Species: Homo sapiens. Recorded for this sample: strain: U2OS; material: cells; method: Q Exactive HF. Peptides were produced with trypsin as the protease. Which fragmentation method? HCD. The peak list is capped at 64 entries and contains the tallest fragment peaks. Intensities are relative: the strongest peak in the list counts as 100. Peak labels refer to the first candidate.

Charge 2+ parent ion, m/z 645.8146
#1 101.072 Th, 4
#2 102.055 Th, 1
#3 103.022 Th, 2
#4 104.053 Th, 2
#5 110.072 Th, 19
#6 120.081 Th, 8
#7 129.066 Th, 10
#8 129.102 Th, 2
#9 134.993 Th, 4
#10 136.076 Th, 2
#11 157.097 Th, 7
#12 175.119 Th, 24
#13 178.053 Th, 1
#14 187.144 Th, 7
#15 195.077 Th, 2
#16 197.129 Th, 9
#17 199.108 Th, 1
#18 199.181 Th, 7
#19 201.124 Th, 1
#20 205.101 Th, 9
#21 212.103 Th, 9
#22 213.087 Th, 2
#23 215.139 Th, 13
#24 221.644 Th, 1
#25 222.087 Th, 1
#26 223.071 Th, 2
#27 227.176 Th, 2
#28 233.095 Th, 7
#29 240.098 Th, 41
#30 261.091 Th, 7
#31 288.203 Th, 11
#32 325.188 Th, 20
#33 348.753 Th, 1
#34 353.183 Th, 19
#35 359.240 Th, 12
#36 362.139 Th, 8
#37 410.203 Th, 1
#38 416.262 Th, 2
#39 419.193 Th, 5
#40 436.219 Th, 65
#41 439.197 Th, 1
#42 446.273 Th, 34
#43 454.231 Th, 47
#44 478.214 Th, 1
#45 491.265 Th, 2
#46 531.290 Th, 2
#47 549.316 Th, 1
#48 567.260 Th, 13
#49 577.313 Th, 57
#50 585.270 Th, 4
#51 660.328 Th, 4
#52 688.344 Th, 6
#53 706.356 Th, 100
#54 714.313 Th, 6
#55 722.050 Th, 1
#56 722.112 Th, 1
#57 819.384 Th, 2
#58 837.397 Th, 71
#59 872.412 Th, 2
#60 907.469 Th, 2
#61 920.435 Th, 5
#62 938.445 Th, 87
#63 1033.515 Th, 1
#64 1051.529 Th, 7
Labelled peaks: 101.07 [imm Q], 102.06 [imm E], 104.05 [imm M], 175.12 [y1], 187.14 [internal IT-CO], 197.13 [internal IT-H2O], 205.10 [internal TM-CO], 212.10 [a2], 215.14 [internal IT], 222.09 [b2-H2O], 223.07 [b2-NH3], 233.10 [internal TM], 240.10 [b2], 261.09 [internal ME], 288.20 [y2], 325.19 [a3], 353.18 [b3], 359.24 [y3], 362.14 [internal TME], 436.22 [b4-H2O], 446.27 [y4], 454.23 [b4], 567.26 [b5-H2O], 577.31 [y5], 585.27 [b5], 688.34 [y6-H2O], 706.36 [y6], 714.31 [b6], 819.38 [y7-H2O], 837.40 [y7], 920.44 [y8-H2O], 938.45 [y8], 1033.52 [y9-H2O], 1051.53 [y9]
Match: (pyro)-QQITMEMSALR (prob. 99%)
PTMs: cyclisation to pyroglutamate on the N-terminus
Molecular formula: C53H91N15O18S2
Error: +3.0 ppm
Matched intensity: 88%
Backbone bonds with an ion: 9 of 10
From protein: Zinc finger protein 106 (ZNF106, Q9H2Y7)
Residues: 1096-1106
Precursor neutral mass: 1289.615 Da